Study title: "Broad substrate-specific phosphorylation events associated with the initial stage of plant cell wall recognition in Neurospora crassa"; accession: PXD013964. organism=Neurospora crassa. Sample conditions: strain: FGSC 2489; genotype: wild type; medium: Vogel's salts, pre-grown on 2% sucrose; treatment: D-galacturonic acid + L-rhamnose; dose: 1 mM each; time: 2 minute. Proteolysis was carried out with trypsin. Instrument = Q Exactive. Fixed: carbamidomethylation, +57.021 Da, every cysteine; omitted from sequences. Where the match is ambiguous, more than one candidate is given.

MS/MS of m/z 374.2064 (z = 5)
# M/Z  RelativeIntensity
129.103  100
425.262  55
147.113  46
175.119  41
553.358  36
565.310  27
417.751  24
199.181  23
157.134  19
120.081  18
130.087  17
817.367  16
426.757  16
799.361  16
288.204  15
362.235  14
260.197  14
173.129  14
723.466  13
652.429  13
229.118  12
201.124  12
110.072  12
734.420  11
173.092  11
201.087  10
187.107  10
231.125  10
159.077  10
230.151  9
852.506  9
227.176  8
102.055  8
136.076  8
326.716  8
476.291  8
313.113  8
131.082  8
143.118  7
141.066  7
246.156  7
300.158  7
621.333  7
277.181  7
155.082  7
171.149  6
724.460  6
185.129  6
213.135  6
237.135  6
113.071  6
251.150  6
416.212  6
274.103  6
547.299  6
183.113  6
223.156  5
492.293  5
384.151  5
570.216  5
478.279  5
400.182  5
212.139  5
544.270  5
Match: TKGEAGTGDVVEAVKHIR
Est. probability: 0.98
Competing matches: none
Modifications: none | Chemical formula: C79H135N25O27 | Calculated mass: 1865.9959 Da | Share of listed intensity explained: 41% | Backbone bonds with an ion: 12 of 17 | Species: Neurospora crassa | Observed mass: 1865.996 Da
Assigned peaks: 175.119 y1; 288.204 y2; 425.262 y3; 213.135 y3²⁺; 553.358 y4; 277.181 y4²⁺; 652.429 y5; 326.716 y5²⁺; 723.466 y6; 362.235 y6²⁺; 852.506 y7; 426.757 y7²⁺; 476.291 y8²⁺; 230.151 b2; 416.212 b4; 544.270 b6; 817.367 b9; 417.751 y7-H2O²⁺; 212.139 b2-H2O; 799.361 b9-H2O; 400.182 b9-H2O²⁺; 274.103 internal TGD; 300.158 internal VEA; 102.055 Imm-E; 110.072 Imm-H